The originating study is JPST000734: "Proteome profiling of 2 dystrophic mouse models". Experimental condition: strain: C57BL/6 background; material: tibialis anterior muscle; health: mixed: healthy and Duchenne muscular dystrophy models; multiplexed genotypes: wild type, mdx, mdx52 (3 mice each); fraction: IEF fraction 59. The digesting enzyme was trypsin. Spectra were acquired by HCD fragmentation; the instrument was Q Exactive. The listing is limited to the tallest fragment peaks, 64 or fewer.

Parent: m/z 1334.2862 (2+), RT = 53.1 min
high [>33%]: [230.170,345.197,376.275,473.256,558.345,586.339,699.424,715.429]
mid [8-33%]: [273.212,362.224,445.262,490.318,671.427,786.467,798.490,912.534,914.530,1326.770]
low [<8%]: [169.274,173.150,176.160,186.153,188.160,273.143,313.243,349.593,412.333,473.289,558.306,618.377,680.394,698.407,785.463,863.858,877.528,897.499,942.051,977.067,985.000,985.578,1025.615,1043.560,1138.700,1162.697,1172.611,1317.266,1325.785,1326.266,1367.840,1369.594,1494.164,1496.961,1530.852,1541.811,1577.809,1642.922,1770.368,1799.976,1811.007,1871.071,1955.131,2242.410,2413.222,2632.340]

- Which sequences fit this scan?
  [TMT6plex]-DQLIVNLLK[TMT6plex]EEQAPQNK[TMT6plex]
Confidence in the match: very high, 99%

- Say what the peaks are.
  230.170 -> cleaved tag, 715.429 -> y4, 586.339 -> b3, 473.256 -> b2, 345.197 -> b1, 699.424 -> b4, 376.275 -> y1, 558.345 -> a3, 786.467 -> y5, 798.490 -> b5, 912.534 -> b6, 490.318 -> y2, 445.262 -> a2, 914.530 -> y6, 671.427 -> a4, 473.289 -> y2-NH3, 1025.615 -> b7, 1172.611 -> y8, 1138.700 -> b8, 618.377 -> y3, 1043.560 -> y7, 897.499 -> y6-NH3, 877.528 -> b11²⁺, 977.067 -> b13²⁺, 698.407 -> y4-NH3